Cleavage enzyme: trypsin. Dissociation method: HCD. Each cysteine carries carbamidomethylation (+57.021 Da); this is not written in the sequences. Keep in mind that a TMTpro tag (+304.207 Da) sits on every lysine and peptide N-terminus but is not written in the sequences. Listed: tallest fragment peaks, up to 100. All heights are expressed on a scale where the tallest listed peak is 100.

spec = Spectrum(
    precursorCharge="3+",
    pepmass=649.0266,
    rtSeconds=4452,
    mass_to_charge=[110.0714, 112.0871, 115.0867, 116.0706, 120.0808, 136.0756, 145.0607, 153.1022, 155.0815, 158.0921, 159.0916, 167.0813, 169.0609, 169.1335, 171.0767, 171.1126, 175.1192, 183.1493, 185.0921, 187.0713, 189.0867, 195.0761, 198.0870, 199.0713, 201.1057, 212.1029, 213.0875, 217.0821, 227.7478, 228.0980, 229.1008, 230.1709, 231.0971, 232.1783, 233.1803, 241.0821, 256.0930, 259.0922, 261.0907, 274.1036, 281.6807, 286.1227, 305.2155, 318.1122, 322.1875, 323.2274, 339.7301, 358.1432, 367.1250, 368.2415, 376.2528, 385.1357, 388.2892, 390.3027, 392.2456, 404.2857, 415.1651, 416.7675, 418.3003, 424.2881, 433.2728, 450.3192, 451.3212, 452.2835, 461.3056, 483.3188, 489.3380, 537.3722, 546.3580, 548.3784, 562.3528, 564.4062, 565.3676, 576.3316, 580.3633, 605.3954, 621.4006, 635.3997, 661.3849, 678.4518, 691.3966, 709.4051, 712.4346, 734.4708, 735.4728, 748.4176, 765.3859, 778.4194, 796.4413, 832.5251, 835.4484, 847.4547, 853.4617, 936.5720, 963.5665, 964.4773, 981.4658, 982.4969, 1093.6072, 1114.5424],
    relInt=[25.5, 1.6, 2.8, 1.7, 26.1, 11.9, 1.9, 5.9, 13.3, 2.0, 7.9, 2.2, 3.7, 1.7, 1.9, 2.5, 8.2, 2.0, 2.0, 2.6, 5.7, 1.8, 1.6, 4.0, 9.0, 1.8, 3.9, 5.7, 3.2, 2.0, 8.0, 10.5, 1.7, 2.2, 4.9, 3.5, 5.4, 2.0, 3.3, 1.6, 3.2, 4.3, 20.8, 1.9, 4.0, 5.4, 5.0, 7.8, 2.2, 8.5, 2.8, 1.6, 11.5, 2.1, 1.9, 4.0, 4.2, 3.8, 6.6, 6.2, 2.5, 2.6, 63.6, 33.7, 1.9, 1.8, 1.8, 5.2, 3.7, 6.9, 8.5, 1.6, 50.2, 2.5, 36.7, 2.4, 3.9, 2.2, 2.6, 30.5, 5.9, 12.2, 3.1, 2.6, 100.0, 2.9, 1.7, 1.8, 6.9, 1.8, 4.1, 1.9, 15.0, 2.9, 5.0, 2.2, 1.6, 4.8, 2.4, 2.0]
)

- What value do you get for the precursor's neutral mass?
  By the relation M = (m/z − 1.00728) × 3, M is 1944.058 Da.

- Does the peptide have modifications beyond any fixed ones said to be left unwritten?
  No modifications to list.

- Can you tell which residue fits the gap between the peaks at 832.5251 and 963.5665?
  The residue mass of methionine (M) is 131.0405, which matches the gap of 131.0414.

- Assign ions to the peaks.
  y1 = 451.3212 | y2 = 580.3633 | y3 = 709.4051 | y4 = 796.4413 | y5 = 853.4617 | y6 = 982.4969 | b1 = 452.2835 | b2 = 565.3676 | b3 = 678.4518 | b4 = 735.4728 | b5 = 832.5251 | b6 = 963.5665 | y2-H2O = 562.3528 | y2-H2O^2 = 281.6807 | y3-H2O = 691.3966 | y5-H2O = 835.4484 | a1 = 424.2881 | a2 = 537.3722 | GS internal = 145.0607 | GP internal = 155.0815 | EG-H2O internal = 169.0609 | LG internal = 171.1126 | EG internal = 187.0713 | SE-CO internal = 189.0867 | SE-H2O internal = 199.0713 | PM-CO internal = 201.1057 | SE internal = 217.0821 | PM internal = 229.1008 | EE-CO internal = 231.0971 | EE-H2O internal = 241.0821 | EGS-H2O internal = 256.0930 | EE internal = 259.0922 | ME internal = 261.0907 | EGS internal = 274.1036 | GPM internal = 286.1227 | MEG internal = 318.1122 | PME internal = 358.1432 | GPME internal = 415.1651 | imm F = 120.0808 | whole tag = 305.2155

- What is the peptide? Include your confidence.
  {"FLLGPMEGSEEK": 0.99}

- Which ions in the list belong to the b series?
  b1, b2, b3, b4, b5 and b6.

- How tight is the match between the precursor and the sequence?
  Theoretical m/z = 649.0247, thus error = +2.9 ppm.

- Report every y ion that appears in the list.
  y1, y2, y3, y4, y5 and y6.

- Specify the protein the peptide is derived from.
  Pseudouridylate synthase TRUB2, mitochondrial (TRUB2, O95900), residues 52 to 63.